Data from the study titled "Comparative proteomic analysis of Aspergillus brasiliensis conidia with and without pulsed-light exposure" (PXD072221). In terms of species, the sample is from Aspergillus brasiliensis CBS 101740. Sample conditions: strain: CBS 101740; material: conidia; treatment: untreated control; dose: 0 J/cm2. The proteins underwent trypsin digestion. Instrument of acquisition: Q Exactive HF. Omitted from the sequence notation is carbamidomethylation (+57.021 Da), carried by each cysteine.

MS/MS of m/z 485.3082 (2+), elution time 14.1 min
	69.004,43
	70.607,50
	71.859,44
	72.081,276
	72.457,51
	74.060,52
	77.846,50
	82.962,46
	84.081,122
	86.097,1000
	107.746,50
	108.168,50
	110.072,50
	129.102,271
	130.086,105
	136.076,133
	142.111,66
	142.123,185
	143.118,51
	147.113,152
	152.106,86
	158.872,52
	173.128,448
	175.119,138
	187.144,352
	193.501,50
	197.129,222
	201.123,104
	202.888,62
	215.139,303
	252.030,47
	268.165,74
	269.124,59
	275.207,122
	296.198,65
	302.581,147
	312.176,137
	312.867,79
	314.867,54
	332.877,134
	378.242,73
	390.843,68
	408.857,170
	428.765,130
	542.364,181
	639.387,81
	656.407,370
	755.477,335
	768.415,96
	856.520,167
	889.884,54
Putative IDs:
1. LTVNGPIKK: 99%
Modified residues: none | Calculated mass: 968.6019 Da | Precursor mass error: -0.0 ppm | Bonds covered: 6 of 8 | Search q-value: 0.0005 | Protein match: CENP-V/GFA domain-containing protein (ASPBRDRAFT_131017, A0A1L9UD32) | Taxon: Aspergillus brasiliensis
Labelled peaks: imm. V at 72.081; imm. T at 74.060; imm. K-17 at 84.081; imm. L/I at 86.097; y1-18 at 129.102; y1-17 at 130.086; y1 at 147.113; int TV-28 at 173.128; a2 at 187.144; b2-18 at 197.129; int TV at 201.123; b2 at 215.139; int GPI at 268.165; int NGP at 269.124; y2 at 275.207; b3-18 at 296.198; y7^2 at 378.242; y8^2 at 428.765; y5 at 542.364; y6-17 at 639.387; y6 at 656.407; y7 at 755.477; y8 at 856.520